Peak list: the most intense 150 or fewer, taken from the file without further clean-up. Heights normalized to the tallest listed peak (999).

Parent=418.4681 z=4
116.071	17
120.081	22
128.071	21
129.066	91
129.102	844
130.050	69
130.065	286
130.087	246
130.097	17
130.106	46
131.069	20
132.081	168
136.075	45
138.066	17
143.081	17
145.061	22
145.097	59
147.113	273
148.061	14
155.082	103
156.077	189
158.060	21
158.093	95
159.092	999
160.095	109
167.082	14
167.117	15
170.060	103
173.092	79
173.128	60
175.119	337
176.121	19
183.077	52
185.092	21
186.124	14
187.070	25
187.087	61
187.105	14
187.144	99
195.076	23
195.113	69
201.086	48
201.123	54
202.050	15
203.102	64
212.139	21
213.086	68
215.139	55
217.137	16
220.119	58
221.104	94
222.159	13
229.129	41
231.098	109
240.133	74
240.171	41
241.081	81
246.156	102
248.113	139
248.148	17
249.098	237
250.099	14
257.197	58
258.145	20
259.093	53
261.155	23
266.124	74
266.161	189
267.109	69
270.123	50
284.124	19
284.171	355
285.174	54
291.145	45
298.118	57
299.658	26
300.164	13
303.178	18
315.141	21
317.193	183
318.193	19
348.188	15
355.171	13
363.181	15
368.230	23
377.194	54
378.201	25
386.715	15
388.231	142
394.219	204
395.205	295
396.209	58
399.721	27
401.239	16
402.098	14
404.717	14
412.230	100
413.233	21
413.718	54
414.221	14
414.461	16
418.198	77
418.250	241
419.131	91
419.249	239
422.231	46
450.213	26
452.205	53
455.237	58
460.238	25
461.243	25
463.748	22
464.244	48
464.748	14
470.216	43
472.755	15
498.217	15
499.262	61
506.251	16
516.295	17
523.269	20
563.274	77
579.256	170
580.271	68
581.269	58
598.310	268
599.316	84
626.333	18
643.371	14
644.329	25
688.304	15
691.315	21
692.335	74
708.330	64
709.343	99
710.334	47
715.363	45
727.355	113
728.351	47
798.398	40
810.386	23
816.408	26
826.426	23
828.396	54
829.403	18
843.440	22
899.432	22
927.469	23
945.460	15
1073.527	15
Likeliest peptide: KKKEEEATEWQHK [secure, 99%]
Intensity explained: 53%; From protein: Radixin (RDX, P35241); Protein positions: 436-448; Protein's organism: Homo sapiens; Observed mass: 1669.843 Da; Order taken from the database: K3-E4
Fragment annotation:
ion	m/z
b2++	129.102
y1-NH3	130.087
internal AT-CO	145.097
y1	147.113
internal AT-H2O	155.082
immonium W	159.092
immonium W isotope	160.095
internal AT	173.092
internal EA-H2O	183.077
internal EA	201.086
internal TE-CO	203.102
internal TE-H2O	213.086
internal TE	231.098
b2-NH3	240.171
internal EE-H2O	241.081
b2	257.197
b6+++	258.145
internal EE	259.093
internal QH	266.124
y2-H2O	266.161
y2	284.171
y2 isotope	285.174
y4-NH3++	291.145
y4++	299.658
y5-H2O++	355.171
b6++	386.715
y3-H2O	394.219
y3-NH3	395.205
y3-NH3 isotope	396.209
y3	412.230
y3 isotope	413.233
b7-NH3++	413.718
b7-NH3++ isotope	414.221
b7++	422.231
y7++	450.213
internal WQH	452.205
b8-H2O++	463.748
b8-NH3++	464.244
b8-NH3++ isotope	464.748
b8++	472.755
y9++	579.256
y4	598.310
y4 isotope	599.316
b5	643.371
y5-H2O	709.343
y5-NH3	710.334
y5	727.355
y6-H2O	810.386
b7-NH3	826.426
y6	828.396
y6 isotope	829.403
b7	843.440
y7	899.432
b8-NH3	927.469
b9	1073.527

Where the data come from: The origin of the sample is Homo sapiens. Recorded for this sample: material: cell line; strain: OVCAR5. The protease used was trypsin. Peptides were fragmented with HCD.